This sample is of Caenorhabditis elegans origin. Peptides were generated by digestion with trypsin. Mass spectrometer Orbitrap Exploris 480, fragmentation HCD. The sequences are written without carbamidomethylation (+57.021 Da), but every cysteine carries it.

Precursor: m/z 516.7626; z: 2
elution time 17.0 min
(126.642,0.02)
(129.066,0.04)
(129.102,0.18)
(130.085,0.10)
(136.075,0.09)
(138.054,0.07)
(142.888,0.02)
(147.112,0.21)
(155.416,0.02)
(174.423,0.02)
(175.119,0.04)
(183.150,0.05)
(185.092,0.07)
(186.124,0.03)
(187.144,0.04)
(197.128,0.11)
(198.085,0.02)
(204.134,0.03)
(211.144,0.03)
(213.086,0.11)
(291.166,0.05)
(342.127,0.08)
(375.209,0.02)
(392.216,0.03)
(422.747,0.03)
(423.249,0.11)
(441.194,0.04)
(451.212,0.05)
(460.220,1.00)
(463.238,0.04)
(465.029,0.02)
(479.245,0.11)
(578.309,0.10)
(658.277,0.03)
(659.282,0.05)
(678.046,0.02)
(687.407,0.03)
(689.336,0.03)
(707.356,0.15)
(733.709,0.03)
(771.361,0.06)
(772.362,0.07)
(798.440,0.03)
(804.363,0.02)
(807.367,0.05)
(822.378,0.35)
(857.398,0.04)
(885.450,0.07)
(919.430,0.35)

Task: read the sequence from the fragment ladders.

The precursor at m/z 516.7626, charge 2+, has a neutral mass of 1031.511 Da.

In the y series, reading runs from the C-terminus and begins at water plus a proton (19.018):
y1 147.112: +128.094 = K
y2 204.134: +57.022 = G
y3 291.166: +87.032 = S
y4 392.216: +101.050 = T
y5 479.245: +87.029 = S
y6 578.309: +99.064 = V
y7 707.356: +129.047 = E
y8 822.378: +115.022 = D
y9 919.430: +97.052 = P
From the final y ion to the whole peptide (MH+): 113.09 = L/I

The match is the peptide IPDEVSTSGK. Its calculated mass is 1031.514 Da. The ladders do not distinguish L from I.

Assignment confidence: firm
Fragment assignments:
mz,ion
147.112,y1
204.134,y2
291.166,y3
392.216,y4
479.245,y5
578.309,y6
707.356,y7
822.378,y8
919.430,y9
460.220,y9 2+
211.144,b2
129.102,y1-H2O
130.085,y1-NH3
186.124,y2-H2O
689.336,y7-H2O
804.363,y8-H2O
451.212,y9-H2O 2+
183.150,a2
185.092,internal-PD-CO
213.086,internal-PD
342.127,internal-PDE
441.194,internal-PDEV